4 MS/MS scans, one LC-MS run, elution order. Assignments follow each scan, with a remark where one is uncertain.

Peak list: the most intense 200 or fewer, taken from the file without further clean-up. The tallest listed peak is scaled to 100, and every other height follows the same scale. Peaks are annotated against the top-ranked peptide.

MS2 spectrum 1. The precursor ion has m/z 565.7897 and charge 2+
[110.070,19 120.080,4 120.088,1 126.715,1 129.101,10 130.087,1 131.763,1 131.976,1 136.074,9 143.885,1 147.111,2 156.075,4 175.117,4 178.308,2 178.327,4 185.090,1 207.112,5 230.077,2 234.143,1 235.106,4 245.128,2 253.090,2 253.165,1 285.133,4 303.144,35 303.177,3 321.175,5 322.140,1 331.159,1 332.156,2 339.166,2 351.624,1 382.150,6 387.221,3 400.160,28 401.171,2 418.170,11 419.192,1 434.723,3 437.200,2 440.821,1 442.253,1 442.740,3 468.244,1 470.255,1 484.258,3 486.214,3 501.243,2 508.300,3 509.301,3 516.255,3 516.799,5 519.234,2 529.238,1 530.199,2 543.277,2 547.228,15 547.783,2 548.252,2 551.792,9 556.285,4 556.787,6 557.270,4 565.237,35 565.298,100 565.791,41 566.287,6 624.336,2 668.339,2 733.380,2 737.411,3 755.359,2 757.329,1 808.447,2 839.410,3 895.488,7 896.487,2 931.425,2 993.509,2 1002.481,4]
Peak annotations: none made
Possible sequences: unknown

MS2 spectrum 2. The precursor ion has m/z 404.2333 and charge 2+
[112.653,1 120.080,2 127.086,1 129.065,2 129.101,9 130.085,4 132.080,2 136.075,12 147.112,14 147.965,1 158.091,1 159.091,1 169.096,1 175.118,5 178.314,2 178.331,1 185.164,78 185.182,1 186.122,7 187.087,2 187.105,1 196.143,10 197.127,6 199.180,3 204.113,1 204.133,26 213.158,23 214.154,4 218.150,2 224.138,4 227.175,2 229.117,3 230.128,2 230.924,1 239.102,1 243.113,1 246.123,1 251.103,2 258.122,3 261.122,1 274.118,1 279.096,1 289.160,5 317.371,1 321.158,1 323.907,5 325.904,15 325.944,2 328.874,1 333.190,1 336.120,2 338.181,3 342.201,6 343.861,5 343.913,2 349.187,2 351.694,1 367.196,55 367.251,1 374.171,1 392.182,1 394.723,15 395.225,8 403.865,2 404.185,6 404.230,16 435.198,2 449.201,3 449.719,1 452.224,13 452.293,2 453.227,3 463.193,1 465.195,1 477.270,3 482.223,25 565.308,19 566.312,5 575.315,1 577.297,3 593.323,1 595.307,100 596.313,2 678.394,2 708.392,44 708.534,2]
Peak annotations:
y1	147.112
y2	204.133
y3	367.196
y4	482.223
y5	595.307
y6	708.392
b2	213.158
y1-H2O	129.101
y1-NH3	130.085
y2-H2O	186.122
y2-NH3	187.105
y3-H2O	349.187
y4-NH3	465.195
y5-H2O	577.297
a2	185.164
parent++	404.230
internal-LL-CO	199.180
internal-LL	227.175
internal-LD	229.117
internal-DY-CO	251.103
internal-DY	279.096
internal-DYG	336.120
internal-LLD	342.201
internal-LDY	392.182
internal-LDYG	449.201
Y immonium	136.075
y5 isotope	596.313
Possible sequences:
1. VLLDYGK [fairly confident]
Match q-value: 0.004

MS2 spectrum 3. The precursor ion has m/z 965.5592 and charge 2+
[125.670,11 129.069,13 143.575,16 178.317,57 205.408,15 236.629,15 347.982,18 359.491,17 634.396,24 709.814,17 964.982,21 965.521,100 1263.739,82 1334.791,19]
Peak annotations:
y6	634.396
y13	1263.739
y14	1334.791
Possible sequences:
1. VPAASAVAPPPPAVAPPPVPK [tentative]

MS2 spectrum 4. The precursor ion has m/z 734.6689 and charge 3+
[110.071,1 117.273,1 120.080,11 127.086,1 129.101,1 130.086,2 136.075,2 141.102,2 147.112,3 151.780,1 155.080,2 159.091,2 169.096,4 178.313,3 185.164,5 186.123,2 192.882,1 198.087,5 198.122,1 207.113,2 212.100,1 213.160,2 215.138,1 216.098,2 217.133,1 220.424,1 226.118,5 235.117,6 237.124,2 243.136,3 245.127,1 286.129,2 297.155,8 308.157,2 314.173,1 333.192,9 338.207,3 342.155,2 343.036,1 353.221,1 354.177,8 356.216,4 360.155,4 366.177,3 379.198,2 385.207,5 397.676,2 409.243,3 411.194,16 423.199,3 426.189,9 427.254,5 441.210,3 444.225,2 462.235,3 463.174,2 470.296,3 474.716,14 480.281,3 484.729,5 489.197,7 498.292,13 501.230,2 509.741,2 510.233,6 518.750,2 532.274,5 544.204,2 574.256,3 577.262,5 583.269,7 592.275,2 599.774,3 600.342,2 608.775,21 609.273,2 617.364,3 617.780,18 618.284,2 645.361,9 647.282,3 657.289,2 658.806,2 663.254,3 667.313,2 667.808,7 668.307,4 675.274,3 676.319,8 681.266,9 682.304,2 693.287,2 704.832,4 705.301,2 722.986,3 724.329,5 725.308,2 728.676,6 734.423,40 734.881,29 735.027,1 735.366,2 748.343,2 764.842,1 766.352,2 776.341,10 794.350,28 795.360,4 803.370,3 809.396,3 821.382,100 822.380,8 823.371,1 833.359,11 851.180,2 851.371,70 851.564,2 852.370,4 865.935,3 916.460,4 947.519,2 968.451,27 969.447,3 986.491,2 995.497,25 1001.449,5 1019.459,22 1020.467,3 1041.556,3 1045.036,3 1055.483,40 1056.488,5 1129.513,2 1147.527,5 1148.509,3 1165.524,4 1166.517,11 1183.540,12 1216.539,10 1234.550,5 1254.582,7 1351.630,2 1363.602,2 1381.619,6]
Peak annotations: none made
Possible sequences: unassigned

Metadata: The study's record names Yarrowia lipolytica and Rhodotorula toruloides. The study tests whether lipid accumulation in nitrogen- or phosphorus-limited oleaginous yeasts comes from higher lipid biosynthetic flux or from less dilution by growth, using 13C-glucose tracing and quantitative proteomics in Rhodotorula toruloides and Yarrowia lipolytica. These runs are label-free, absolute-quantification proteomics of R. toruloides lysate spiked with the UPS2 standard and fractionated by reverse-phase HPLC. Experimental condition: strain: IFO0880; material: cells; method: label-free data-dependent acquisition, Orbitrap Fusion Lumos. Enzymatic digestion was performed using trypsin. Fragmentation method: HCD.